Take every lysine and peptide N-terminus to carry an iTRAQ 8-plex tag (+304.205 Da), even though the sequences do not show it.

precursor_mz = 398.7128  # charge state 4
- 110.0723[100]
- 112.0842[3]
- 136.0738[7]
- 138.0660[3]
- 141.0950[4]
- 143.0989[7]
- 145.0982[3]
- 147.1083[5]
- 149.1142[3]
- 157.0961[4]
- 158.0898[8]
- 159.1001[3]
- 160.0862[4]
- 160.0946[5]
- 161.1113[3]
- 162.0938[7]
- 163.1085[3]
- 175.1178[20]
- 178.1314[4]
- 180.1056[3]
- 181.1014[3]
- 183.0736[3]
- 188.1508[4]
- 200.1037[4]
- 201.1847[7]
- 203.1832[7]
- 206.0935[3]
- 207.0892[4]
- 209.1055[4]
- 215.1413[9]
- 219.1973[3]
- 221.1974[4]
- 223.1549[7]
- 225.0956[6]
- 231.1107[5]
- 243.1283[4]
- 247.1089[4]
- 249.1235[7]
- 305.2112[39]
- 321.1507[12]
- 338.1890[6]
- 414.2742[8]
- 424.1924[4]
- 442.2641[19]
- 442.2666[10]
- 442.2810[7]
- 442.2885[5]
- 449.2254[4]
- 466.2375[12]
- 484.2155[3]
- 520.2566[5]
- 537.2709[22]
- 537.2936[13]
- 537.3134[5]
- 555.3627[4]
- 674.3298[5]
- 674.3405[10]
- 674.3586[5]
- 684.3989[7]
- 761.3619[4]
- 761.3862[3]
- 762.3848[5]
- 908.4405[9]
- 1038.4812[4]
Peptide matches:
1. HLEFSHAQYR, probability 99%
Theoretical neutral mass: 1590.8210 Da
Explained intensity: 58%
Cleavages seen: 9 of 9
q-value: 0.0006
Protein: AFP-like domain-containing protein (NANS, A0ABI7WSV0)
Organism: Felis catus
Neutral mass: 1590.822 Da
Residues the ladder does not order: none
Peak assignments: 110.0723 (Imm-H) | 136.0738 (Imm-Y) | 158.0898 (y1-NH3) | 175.1178 (y1) | 200.1037 (int. AQ) | 207.0892 (int. SH-H2O) | 225.0956 (int. SH) | 305.2112 (cleaved tag) | 321.1507 (y2-NH3) | 338.1890 (y2) | 414.2742 (a1) | 424.1924 (int. SHAQ) | 442.2666 (b1) | 466.2375 (y3) | 520.2566 (y4-NH3) | 537.2709 (y4) | 555.3627 (b2) | 674.3405 (y5) | 684.3989 (b3) | 761.3619 (y6) | 908.4405 (y7)

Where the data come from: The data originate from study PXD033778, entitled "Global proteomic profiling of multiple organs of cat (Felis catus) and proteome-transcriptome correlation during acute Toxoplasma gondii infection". Sample from Felis catus. Sample conditions: time: 7 days post-infection. Proteins were cut into peptides with trypsin. Acquired on TripleTOF 5600.